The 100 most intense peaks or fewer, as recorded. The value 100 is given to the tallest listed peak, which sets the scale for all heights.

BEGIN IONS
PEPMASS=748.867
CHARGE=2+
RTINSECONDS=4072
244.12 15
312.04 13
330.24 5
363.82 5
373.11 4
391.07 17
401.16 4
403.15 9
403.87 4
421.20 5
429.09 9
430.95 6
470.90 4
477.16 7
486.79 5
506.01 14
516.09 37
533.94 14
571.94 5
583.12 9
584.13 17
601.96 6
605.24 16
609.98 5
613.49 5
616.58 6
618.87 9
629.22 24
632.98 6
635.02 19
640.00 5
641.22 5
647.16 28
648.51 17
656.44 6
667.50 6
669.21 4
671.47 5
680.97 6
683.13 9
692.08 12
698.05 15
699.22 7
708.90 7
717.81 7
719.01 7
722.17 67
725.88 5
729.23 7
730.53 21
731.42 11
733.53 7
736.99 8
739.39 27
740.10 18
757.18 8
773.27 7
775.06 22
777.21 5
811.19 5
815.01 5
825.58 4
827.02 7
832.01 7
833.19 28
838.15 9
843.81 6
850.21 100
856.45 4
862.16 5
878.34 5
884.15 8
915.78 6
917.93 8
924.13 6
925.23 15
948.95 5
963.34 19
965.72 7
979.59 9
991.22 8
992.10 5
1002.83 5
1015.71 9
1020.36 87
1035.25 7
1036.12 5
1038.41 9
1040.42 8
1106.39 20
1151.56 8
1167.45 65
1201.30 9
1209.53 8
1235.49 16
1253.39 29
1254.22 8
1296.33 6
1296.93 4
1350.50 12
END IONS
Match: LSEFGIQSEDFPK (0.99)
Molecular formula: C68H101N15O23
Monoisotopic mass: 1495.7195 Da
Share of listed intensity explained: 54%
Cleavages seen: 11 of 12
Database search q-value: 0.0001
Neutral mass: 1495.719 Da
Order taken from the database: S2-E3
Peaks accounted for: 244.12 [y2] | 391.07 [y3] | 506.01 [y4] | 635.02 [y5] | 722.17 [y6] | 850.21 [y7] | 963.34 [y8] | 1020.36 [y9] | 1167.45 [y10] | 584.13 [y10++] | 692.08 [y12++] | 477.16 [b4] | 647.16 [b6] | 991.22 [b9] | 1106.39 [b10] | 1253.39 [b11] | 1350.50 [b12] | 373.11 [y3-H2O] | 833.19 [y7-NH3] | 312.04 [b3-H2O] | 516.09 [b5-H2O] | 629.22 [b6-H2O] | 757.18 [b7-H2O] | 1235.49 [b11-H2O] | 992.10 [b9 M+1] | 1254.22 [b11 M+1]

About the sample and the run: Digestion enzyme: trypsin. Acquisition: CID on Orbitrap Fusion Lumos. Fragment tolerance: 0.5 m/z.